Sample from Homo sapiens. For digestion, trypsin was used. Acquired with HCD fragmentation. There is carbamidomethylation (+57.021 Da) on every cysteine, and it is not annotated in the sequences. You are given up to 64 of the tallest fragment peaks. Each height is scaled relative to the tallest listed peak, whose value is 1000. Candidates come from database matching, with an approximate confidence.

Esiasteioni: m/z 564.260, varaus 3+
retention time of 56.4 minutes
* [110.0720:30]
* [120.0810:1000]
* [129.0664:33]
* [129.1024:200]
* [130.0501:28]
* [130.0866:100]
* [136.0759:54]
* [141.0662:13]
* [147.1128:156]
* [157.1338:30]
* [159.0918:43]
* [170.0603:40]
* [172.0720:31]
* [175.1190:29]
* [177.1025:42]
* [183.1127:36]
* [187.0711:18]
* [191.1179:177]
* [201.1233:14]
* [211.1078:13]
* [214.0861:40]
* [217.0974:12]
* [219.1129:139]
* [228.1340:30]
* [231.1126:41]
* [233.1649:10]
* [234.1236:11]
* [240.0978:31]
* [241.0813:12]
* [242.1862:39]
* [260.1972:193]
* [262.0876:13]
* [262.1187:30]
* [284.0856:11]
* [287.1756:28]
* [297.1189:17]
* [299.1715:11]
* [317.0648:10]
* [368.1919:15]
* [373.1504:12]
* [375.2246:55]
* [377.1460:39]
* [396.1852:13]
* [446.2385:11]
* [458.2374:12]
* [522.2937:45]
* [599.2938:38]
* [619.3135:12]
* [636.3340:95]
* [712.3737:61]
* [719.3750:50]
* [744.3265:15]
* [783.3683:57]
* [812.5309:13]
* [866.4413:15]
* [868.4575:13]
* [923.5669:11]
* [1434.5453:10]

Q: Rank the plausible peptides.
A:
* FALNGEEFM(+15.99)NFDLK | 90%

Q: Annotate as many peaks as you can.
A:
  120.08 imm. F
  129.10 y1-H2O
  130.09 y1-NH3
  147.11 y1
  172.07 internal NG
  187.07 internal GE
  191.12 a2
  219.11 b2
  228.13 internal LN
  234.12 internal NF-CO
  242.19 y2-H2O
  260.20 y2
  262.09 internal M(+15.99)N
  262.12 internal NF
  299.17 internal ALN
  375.22 y3
  377.15 internal NFD
  446.24 b4
  522.29 y4
  619.31 y5-NH3
  636.33 y5
  719.38 y6-CH4SO
  744.33 b7-NH3
  783.37 y6
  866.44 y7-CH4SO

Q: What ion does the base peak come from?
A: At m/z 120.0810: imm. F, corresponding to the immonium ion of phenylalanine.

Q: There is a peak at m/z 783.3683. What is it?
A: That peak, m/z 783.3683, is y6: the last 6 residues (MNFDLK), charge 1+.

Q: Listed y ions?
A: y1, y2, y3, y4, y5 and y6.

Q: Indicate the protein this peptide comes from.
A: IgG receptor FcRn large subunit p51 (FCGRT, P55899), residues 133 to 146.